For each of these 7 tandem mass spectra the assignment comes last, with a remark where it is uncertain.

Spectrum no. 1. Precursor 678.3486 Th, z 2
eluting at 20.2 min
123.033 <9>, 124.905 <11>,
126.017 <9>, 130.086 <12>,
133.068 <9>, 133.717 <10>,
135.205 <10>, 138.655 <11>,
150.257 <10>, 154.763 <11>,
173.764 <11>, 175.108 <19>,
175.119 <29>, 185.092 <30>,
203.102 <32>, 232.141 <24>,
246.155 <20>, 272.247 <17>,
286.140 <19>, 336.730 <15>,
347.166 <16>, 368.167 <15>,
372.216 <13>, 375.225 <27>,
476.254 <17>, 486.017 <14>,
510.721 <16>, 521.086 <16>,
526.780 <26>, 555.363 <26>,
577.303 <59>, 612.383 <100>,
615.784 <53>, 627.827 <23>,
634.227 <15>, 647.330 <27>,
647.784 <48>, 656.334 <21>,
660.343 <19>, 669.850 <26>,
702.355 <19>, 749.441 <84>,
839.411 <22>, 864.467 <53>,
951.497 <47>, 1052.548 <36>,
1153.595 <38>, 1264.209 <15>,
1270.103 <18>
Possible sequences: {"TTTTSDHGPVIAR": 0.99}
Theoretical neutral mass: 1354.6841 Da; Share of listed intensity explained: 56%
Peak assignments: y6 = 612.383 | y7 = 749.441 | y11²⁺ = 577.303 | y8 = 864.467 | y9 = 951.497 | y11 = 1153.595 | y10 = 1052.548 | b2 = 203.102 | b2-H2O = 185.092 | y1 = 175.119 | y7²⁺ = 375.225 | y10²⁺ = 526.780 | y5 = 555.363 | y12²⁺ = 627.827 | y2 = 246.155 | b3-H2O = 286.140 | a2 = 175.108 | y9²⁺ = 476.254

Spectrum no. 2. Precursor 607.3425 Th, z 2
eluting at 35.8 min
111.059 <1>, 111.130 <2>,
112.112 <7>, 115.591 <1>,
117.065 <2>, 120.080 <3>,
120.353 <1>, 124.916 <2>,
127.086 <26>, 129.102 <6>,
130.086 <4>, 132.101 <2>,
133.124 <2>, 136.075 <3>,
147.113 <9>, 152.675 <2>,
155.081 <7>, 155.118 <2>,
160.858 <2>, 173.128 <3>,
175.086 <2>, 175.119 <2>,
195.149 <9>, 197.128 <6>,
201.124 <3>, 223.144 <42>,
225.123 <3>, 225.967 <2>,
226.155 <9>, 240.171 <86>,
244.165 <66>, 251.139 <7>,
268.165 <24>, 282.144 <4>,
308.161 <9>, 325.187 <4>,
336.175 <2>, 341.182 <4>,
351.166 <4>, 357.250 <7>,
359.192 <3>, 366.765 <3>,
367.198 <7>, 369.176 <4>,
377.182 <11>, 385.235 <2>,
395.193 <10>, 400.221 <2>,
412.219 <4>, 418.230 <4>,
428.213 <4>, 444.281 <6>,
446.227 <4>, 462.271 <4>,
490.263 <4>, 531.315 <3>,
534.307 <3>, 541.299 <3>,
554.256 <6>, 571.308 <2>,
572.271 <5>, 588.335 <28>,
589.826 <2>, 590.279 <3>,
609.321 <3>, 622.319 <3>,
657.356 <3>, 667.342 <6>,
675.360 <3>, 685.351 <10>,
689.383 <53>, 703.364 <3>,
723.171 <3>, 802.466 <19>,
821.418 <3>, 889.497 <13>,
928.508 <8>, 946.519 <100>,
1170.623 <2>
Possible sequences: {"[Delta:H(2)C(2)]-QIGSLTGSSLPK": 0.80}
Peak assignments: y10 = 946.519 | a2 = 240.171 | y2 = 244.165 | y7 = 689.383 | y6 = 588.335 | a1 = 127.086 | b2 = 268.165 | y8 = 802.466 | y9 = 889.497 | b4-NH3 = 395.193 | y1 = 147.113 | b3-NH3 = 308.161 | y2-H2O = 226.155 | y10-H2O = 928.508 | b1 = 155.081 | b2-NH3 = 251.139 | y3 = 357.250 | y1-H2O = 129.102 | y4 = 444.281 | y1-NH3 = 130.086 | b3 = 325.187 | b4 = 412.219 | b6-NH3 = 609.321 | y5 = 531.315 | internal SL-CO = 173.128 | internal SL = 201.124 | internal GSLT = 359.192 | y6-NH3 = 571.308

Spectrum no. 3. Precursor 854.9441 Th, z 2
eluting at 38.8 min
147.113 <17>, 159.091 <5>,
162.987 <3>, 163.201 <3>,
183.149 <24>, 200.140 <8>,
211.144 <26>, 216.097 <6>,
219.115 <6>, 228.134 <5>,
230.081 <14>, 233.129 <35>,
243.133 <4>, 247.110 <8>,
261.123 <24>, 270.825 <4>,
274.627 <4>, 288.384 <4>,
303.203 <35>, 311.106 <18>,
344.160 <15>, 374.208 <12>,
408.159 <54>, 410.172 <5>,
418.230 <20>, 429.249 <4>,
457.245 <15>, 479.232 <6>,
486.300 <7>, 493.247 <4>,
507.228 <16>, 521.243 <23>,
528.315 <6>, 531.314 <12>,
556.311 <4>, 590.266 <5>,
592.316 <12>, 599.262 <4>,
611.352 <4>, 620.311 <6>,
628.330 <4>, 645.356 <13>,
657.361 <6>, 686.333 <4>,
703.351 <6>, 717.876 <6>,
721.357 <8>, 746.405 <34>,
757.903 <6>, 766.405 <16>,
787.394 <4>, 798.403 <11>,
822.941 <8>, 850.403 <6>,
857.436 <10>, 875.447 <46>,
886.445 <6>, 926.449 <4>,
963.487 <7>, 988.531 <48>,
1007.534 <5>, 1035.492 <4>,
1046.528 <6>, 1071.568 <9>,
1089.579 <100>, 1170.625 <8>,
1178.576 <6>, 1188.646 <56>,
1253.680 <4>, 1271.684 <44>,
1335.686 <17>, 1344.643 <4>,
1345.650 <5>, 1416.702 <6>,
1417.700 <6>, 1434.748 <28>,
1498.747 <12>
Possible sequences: {"LPYM[Oxidation]VTLETNLN[Deamidated]GVK": 0.99}
Theoretical neutral mass: 1707.8753 Da; Share of listed intensity explained: 84%
Peak assignments: y10 = 1089.579 | y11 = 1188.646 | internal PYM[Oxidation] = 408.159 | y9 = 988.531 | y8 = 875.447 | y12-CH4SO = 1271.684 | internal PY-CO = 233.129 | y3 = 303.203 | y7 = 746.405 | y13-CH4SO = 1434.748 | b2 = 211.144 | internal PY = 261.123 | a2 = 183.149 | b4 = 521.243 | y4 = 418.230 | internal YM[Oxidation] = 311.106 | y1 = 147.113 | y12 = 1335.686 | y14-CH4SO²⁺ = 766.405 | internal PYM[Oxidation]V = 507.228 | b4-CH4SO = 457.245 | y6 = 645.356 | a5 = 592.316 | y13 = 1498.747 | y5 = 531.314 | b3 = 374.208 | y14²⁺ = 798.403 | y8-H2O = 857.436 | y10-H2O = 1071.568 | prec-CH4SO²⁺ = 822.941 | b6 = 721.357 | internal NL-CO = 200.140 | internal M[Oxidation]V = 247.110 | b8 = 963.487 | b5 = 620.311 | b9-H2O = 1046.528 | b10 = 1178.576 | internal M[Oxidation]V-CO = 219.115 | internal TN = 216.097 | b6-H2O = 703.351 | b6-CH4SO = 657.361 | internal NL = 228.134 | internal YM[Oxidation]V = 410.172 | b5-CH4SO = 556.311 | y6-NH3 = 628.330 | internal LE = 243.133 | a4 = 493.247

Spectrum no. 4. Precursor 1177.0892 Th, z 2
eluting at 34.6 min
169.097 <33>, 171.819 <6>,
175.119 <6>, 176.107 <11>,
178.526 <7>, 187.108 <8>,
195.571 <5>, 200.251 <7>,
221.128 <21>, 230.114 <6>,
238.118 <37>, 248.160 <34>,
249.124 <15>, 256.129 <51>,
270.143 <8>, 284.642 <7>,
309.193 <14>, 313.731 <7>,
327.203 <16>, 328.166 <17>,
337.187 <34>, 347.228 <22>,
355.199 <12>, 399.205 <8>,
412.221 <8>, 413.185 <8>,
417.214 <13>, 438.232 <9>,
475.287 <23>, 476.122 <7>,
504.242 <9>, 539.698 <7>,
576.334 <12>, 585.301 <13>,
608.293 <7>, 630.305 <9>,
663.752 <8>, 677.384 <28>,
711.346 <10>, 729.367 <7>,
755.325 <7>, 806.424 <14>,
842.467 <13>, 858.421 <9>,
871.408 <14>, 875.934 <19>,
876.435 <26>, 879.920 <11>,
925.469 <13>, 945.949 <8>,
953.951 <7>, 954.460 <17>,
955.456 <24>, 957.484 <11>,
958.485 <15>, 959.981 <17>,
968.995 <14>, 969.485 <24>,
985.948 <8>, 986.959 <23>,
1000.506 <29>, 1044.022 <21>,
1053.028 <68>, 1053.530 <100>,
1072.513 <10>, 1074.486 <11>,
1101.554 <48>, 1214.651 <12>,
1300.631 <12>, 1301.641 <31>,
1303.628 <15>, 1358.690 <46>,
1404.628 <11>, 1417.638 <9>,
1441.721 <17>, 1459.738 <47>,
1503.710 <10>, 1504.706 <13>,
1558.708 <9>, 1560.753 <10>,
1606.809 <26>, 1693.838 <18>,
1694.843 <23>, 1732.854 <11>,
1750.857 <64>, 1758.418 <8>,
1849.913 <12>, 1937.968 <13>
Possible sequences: {"FTPASVGSFTGSITH[Carbamidomethyl]ETTGAVTK": 0.90}
Theoretical neutral mass: 2352.1598 Da; Share of listed intensity explained: 64%
Peak assignments: y21²⁺ isotope = 1053.530 | y21²⁺ = 1053.028 | y17 = 1750.857 | internal PAS = 256.129 | y10 = 1101.554 | y14 = 1459.738 | y13 = 1358.690 | internal PAS-H2O = 238.118 | y2 = 248.160 | internal PA = 169.097 | y9 = 1000.506 | y7 = 677.384 | y15 = 1606.809 | y17²⁺ isotope = 876.435 | y5 = 475.287 | y16 isotope = 1694.843 | y3 = 347.228 | y21-H2O²⁺ = 1044.022 | a2 = 221.128 | y17²⁺ = 875.934 | y16 = 1693.838 | y14-H2O = 1441.721 | b3-H2O = 328.166 | y19-H2O²⁺ = 959.981 | b2 = 249.124 | y8 = 806.424 | b6-H2O = 585.301 | b4 = 417.214 | y18²⁺ = 925.469 | internal PASV = 355.199 | y18 = 1849.913 | y6 = 576.334 | y17-H2O = 1732.854 | b5 = 504.242 | internal PASVG = 412.221 | internal SV = 187.108 | b4-H2O = 399.205 | internal TPA = 270.143 | internal TGA = 230.114

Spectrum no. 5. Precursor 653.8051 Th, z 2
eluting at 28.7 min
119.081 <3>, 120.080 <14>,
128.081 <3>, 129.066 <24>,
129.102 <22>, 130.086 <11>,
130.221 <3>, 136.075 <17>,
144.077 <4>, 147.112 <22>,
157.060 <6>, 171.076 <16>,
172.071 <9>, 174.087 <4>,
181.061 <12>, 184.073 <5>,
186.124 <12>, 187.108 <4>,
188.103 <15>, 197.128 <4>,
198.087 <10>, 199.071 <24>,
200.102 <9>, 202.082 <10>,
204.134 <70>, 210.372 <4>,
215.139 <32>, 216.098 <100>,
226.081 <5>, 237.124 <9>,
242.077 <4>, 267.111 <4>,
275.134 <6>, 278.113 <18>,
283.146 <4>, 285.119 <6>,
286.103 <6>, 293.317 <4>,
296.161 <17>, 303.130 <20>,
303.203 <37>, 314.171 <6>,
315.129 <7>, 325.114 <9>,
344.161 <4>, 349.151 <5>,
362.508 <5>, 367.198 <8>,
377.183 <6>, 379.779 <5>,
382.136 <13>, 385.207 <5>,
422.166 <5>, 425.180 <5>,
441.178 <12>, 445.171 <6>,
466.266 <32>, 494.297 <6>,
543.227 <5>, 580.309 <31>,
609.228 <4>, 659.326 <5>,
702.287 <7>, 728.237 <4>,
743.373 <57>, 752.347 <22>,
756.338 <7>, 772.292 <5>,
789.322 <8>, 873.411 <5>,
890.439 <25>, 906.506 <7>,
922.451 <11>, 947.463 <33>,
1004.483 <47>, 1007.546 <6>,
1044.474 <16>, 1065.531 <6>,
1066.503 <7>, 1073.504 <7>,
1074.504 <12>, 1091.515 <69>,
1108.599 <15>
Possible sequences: {"TNSGGFYNYVGK": 0.99}
Theoretical neutral mass: 1305.5990 Da; Share of listed intensity explained: 65%
Peak assignments: b2 = 216.098 | y2 = 204.134 | y10 = 1091.515 | y6 = 743.373 | y9 = 1004.483 | y3 = 303.203 | y8 = 947.463 | y4 = 466.266 | y5 = 580.309 | y7 = 890.439 | b2-NH3 = 199.071 | y1-H2O = 129.102 | y1 = 147.112 | b3 = 303.130 | internal YN = 278.113 | Imm-Y = 136.075 | a2 = 188.103 | Imm-F = 120.080 | y2-H2O = 186.124 | internal YNY = 441.178 | y1-NH3 = 130.086 | internal NS = 202.082 | b2-H2O = 198.087 | y10-H2O = 1073.504 | b3-H2O = 285.119 | b3-NH3 = 286.103 | a3 = 275.134 | internal NYV = 377.183 | internal FYN = 425.180 | internal SGGF = 349.151 | y7-NH3 = 873.411 | internal NS-H2O = 184.073 | internal NS-CO = 174.087 | y2-NH3 = 187.108

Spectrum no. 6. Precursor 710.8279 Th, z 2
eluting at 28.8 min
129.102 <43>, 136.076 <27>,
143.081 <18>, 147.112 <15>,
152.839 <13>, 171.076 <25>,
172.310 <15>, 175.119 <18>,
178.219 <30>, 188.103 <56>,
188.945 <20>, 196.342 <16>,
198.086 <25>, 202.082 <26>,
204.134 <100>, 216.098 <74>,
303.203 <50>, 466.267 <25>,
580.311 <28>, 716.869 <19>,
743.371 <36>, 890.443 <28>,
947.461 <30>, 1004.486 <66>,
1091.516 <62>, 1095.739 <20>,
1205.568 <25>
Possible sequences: {"NTNSGGFYNYVGK": 0.99}
Theoretical neutral mass: 1419.6419 Da; Share of listed intensity explained: 79%
Peak assignments: y2 = 204.134 | b2 = 216.098 | y9 = 1004.486 | y10 = 1091.516 | a2 = 188.103 | y3 = 303.203 | y1-H2O = 129.102 | y6 = 743.371 | y8 = 947.461 | y5 = 580.311 | y7 = 890.443 | Imm-Y = 136.076 | internal NS = 202.082 | y11 = 1205.568 | y4 = 466.267 | b2-H2O = 198.086 | y1 = 147.112

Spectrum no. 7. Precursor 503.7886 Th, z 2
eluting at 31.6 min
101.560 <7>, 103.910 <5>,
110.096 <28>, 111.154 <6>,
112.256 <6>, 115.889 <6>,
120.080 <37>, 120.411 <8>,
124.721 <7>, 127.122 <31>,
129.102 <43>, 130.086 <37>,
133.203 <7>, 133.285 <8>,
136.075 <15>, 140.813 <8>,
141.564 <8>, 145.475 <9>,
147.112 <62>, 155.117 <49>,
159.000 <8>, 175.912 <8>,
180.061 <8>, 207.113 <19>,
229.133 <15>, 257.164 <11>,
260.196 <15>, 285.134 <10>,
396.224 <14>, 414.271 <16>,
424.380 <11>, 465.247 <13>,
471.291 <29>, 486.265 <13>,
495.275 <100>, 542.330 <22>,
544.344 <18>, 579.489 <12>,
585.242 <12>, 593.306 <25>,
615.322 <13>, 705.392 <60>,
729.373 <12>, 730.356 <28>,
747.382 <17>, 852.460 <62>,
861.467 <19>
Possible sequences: {"[Delta:H(2)C(2)]-KFYAGPGLK": 0.90}
Theoretical neutral mass: 1005.5648 Da; Share of listed intensity explained: 69%
Peak assignments: prec-NH3²⁺ = 495.275 | y8 = 852.460 | y1 = 147.112 | y7 = 705.392 | b1 = 155.117 | y1-H2O = 129.102 | Imm-F = 120.080 | y1-NH3 = 130.086 | a1 = 127.122 | y5 = 471.291 | b7-NH3 = 730.356 | b5 = 593.306 | y6 = 542.330 | b7 = 747.382 | y4 = 414.271 | Imm-Y = 136.075 | y2 = 260.196 | b3 = 465.247 | b7-H2O = 729.373

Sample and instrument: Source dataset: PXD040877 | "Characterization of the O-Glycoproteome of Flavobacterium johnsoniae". The material is from Flavobacterium johnsoniae UW101. Digestion enzyme: trypsin. These spectra were measured on Orbitrap Fusion Lumos.